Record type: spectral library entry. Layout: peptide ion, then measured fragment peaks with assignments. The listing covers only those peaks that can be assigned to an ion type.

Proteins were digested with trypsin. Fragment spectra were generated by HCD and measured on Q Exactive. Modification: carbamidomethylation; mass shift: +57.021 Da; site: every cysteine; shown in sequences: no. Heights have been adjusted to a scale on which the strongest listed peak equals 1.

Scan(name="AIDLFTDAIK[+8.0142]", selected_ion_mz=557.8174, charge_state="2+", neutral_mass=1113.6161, peakList=[(120.081, 0.18, "Imm-F"), (137.117, 0.10, "y(1)-H2O"), (155.127, 0.08, "y(1)"), (157.134, 1.00, "a(2)"), (185.129, 0.29, "b(2)"), (201.123, 0.14, "internal ID-CO"), (217.082, 0.03, "internal TD"), (229.119, 0.11, "internal ID"), (249.124, 0.02, "internal FT"), (268.212, 0.05, "y(2)"), (288.119, 0.05, "internal TDA"), (300.156, 0.23, "b(3)"), (339.249, 0.07, "y(3)"), (364.153, 0.06, "internal FTD"), (376.187, 0.05, "internal DLF"), (401.204, 0.02, "internal TDAI"), (435.190, 0.07, "internal FTDA"), (454.278, 0.05, "y(4)"), (555.326, 0.09, "y(5)"), (702.395, 0.13, "y(6)"), (815.477, 0.09, "y(7)"), (930.503, 0.28, "y(8)"), (1043.591, 0.01, "y(9)")])
How sure: 0.99

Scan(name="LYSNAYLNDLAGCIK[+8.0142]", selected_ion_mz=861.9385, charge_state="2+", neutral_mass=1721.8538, peakList=[(133.043, 0.03, "Imm-C(cam)"), (136.076, 1.00, "Imm-Y"), (137.117, 0.06, "y(1)-H2O"), (155.127, 0.06, "y(1)"), (202.083, 0.22, "internal SN"), (249.160, 0.63, "a(2)"), (268.210, 0.04, "y(2)"), (273.120, 0.35, "internal SNA"), (277.155, 0.27, "b(2)"), (289.096, 0.04, "internal AGC"), (364.190, 0.03, "b(3)"), (428.246, 0.10, "y(3)"), (436.184, 0.15, "internal YSNA"), (485.264, 0.33, "y(4)"), (549.266, 0.05, "b(5)"), (556.302, 0.25, "y(5)"), (669.387, 0.22, "y(6)"), (784.409, 0.13, "y(7)"), (808.393, 0.05, "b(7)-NH3"), (881.426, 0.04, "y(8)-NH3"), (898.451, 0.35, "y(8)"), (1011.534, 0.35, "y(9)"), (1174.607, 0.34, "y(10)"), (1245.624, 0.10, "y(11)"), (1446.685, 0.17, "y(13)")])
How sure: 0.99